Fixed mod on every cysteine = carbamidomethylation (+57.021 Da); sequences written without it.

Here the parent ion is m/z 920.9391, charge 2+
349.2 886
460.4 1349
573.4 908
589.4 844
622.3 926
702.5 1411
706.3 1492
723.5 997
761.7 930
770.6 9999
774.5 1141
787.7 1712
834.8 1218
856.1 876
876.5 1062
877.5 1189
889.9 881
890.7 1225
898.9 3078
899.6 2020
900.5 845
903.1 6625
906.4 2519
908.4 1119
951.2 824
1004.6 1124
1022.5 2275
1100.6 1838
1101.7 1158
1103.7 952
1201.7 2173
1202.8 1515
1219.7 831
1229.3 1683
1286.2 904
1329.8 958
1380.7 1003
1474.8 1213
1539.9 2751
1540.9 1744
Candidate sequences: {"[+43.0058]-GFETLDLGNQTSWTTK": "40%", "something unlisted": "60%"}
Neutral mass: 1839.864 Da
Assignments: 349.2 = y3 or a3; 460.4 = b4-H2O; 573.4 = b5-H2O; 622.3 = y5; 706.3 = b6; 723.5 = y6; 876.5 = b8; 1004.6 = y9-H2O; 1022.5 = y9; 1100.6 = b10-H2O; 1101.7 = b10-H2O+i; 1201.7 = b11-H2O; 1202.8 = b11-H2O+i; 1219.7 = b11; 1474.8 = b13-H2O

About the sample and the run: The sample was taken from Bacillus subtilis subsp. subtilis str. 168. Sample conditions: strain: 168 trp+; material: cells; extract: Lys-C digest; method: LTQ Orbitrap Elite, CID. Fragmented using CID. The fragment scans are low resolution (about ±0.5 m/z).